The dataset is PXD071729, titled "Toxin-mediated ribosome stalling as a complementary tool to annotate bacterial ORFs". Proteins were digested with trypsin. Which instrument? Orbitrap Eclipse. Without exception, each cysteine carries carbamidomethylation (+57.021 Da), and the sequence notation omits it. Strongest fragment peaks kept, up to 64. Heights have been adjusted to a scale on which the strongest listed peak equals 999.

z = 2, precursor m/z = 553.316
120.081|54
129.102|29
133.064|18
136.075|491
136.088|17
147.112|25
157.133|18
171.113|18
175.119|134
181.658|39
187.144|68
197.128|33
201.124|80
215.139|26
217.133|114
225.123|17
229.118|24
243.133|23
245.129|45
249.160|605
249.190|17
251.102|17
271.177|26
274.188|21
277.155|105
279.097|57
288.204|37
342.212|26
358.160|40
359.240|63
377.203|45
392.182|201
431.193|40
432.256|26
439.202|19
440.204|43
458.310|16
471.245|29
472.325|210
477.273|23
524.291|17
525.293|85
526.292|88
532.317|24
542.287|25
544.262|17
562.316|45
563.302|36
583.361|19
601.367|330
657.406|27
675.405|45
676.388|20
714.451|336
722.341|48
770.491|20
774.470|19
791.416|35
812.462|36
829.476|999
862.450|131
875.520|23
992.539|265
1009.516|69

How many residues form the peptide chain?
It contains 9 residues.

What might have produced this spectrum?
LYDIELALR
Certainty: confident

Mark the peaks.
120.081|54 none
129.102|29 none
133.064|18 none
136.075|491 immonium Y
136.088|17 none
147.112|25 none
157.133|18 none
171.113|18 none
175.119|134 y1
181.658|39 none
187.144|68 none
197.128|33 none
201.124|80 internal-DI-CO
215.139|26 internal-IE-CO
217.133|114 none
225.123|17 internal-IE-H2O
229.118|24 internal-DI
243.133|23 internal-IE
245.129|45 none
249.160|605 a2
249.190|17 none
251.102|17 internal-YD-CO
271.177|26 y2-NH3
274.188|21 none
277.155|105 b2
279.097|57 internal-YD
288.204|37 y2
342.212|26 y3-NH3
358.160|40 internal-DIE
359.240|63 y3
377.203|45 none
392.182|201 b3
431.193|40 none
432.256|26 none
439.202|19 none
440.204|43 none
458.310|16 none
471.245|29 internal-DIEL
472.325|210 y4
477.273|23 none
524.291|17 none
525.293|85 none
526.292|88 none
532.317|24 none
542.287|25 none
544.262|17 none
562.316|45 none
563.302|36 none
583.361|19 y5-H2O
601.367|330 y5
657.406|27 none
675.405|45 none
676.388|20 none
714.451|336 y6
722.341|48 none
770.491|20 none
774.470|19 none
791.416|35 none
812.462|36 none
829.476|999 y7
862.450|131 none
875.520|23 none
992.539|265 y8
1009.516|69 none

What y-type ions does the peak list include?
y1, y2, y3, y4, y5, y6, y7 and y8.

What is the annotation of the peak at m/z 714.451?
At m/z 714.451: y6, corresponding to the last 6 residues (IELALR), charge 1+.

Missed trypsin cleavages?
Zero missed sites.

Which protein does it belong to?
Carbamoyl phosphate synthase large chain (carB, P9WPK3), residues 438 to 446.